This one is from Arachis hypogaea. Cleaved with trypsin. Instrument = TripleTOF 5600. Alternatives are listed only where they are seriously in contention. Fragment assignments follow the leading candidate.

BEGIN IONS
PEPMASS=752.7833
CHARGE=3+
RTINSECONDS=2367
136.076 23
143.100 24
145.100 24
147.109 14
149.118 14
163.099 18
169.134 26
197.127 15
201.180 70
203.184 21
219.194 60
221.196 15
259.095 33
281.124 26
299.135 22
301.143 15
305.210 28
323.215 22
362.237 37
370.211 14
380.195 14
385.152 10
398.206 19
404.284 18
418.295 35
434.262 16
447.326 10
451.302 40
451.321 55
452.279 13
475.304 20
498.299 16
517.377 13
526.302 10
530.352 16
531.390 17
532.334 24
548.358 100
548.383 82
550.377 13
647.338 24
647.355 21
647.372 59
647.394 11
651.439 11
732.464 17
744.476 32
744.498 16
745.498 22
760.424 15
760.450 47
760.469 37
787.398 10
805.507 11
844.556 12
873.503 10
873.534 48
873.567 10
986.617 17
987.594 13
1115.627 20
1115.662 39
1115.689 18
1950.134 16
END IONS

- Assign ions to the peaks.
  b4 (647.372); y1 (451.321); b6 (873.534); b5 (760.450); b8 (1115.662); b1 (362.237); PSN-H2O internal (281.124); b3 (532.334); PSN internal (299.135); PSNV internal (398.206); b7 (986.617); y4 (744.498); y12^2+ (805.507); a2 (447.326)

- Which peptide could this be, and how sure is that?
  [iTRAQ8plex]-GIGDLLLEPSNVPVPK[iTRAQ8plex]
Reliability: 99%

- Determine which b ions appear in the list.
  b1, b3, b4, b5, b6, b7 and b8.

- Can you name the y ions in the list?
  y1, y4 and y12.

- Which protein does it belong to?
  Thioredoxin domain-containing protein (Ahy_B05g074600, A0A444YZC5), residues 199 to 214; it is shared, with other genes numbering 1.